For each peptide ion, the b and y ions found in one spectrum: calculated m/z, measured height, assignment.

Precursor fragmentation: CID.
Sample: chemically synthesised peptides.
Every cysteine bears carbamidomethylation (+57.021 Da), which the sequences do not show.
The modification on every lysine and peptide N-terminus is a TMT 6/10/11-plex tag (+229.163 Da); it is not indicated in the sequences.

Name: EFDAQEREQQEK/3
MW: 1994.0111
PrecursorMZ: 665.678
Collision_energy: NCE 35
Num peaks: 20
359.213 9 b(1)
376.276 14 y(1)
505.318 10 y(2)
506.281 8 b(2)
523.793 16 y(6)^2
553.277 8 b(7)^2
588.315 4 y(7)^2
617.799 4 b(8)^2
621.308 75 b(3)
633.377 9 y(3)
681.828 2 b(9)^2
687.862 100 y(9)^2
692.345 7 b(4)
745.857 11 b(10)^2
761.435 7 y(4)
810.379 9 b(11)^2
818.910 33 y(11)^2
820.404 23 b(5)
890.478 9 y(5)
949.446 11 b(6)

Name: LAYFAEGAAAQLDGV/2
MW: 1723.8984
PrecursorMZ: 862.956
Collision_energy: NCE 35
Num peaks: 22
343.254 33 b(1)
403.219 21 y(4)
414.291 13 b(2)
531.277 33 y(5)
577.355 23 b(3)
602.314 36 y(6)
673.352 36 y(7)
724.423 31 b(4)
744.389 5 y(8)
795.460 54 b(5)
801.410 33 y(9)
924.503 56 b(6)
930.453 21 y(10)
981.524 13 b(7)
1001.490 21 y(11)
1052.561 92 b(8)
1123.599 100 b(9)
1148.558 18 y(12)
1194.636 85 b(10)
1311.622 10 y(13)
1322.694 56 b(11)
1382.659 8 y(14)

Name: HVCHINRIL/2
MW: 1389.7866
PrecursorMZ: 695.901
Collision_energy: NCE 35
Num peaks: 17
367.229 17 b(1)
382.197 5 b(4)^2
401.287 2 y(3)
438.739 5 b(5)^2
466.298 12 b(2)
495.761 6 b(6)^2
515.330 8 y(4)
573.811 100 b(7)^2
626.328 7 b(3)
628.414 6 y(5)
630.353 52 b(8)^2
763.387 10 b(4)
765.473 10 y(6)
876.471 9 b(5)
925.504 25 y(7)
990.514 5 b(6)
1024.572 25 y(8)

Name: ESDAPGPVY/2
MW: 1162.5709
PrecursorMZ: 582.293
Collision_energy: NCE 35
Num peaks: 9
182.081 2 y(1)
378.202 5 y(3)
435.224 3 y(4)
532.277 78 y(5)
561.272 5 b(3)
603.314 1 y(6)
632.309 100 b(4)
786.383 9 b(6)
982.504 9 b(8)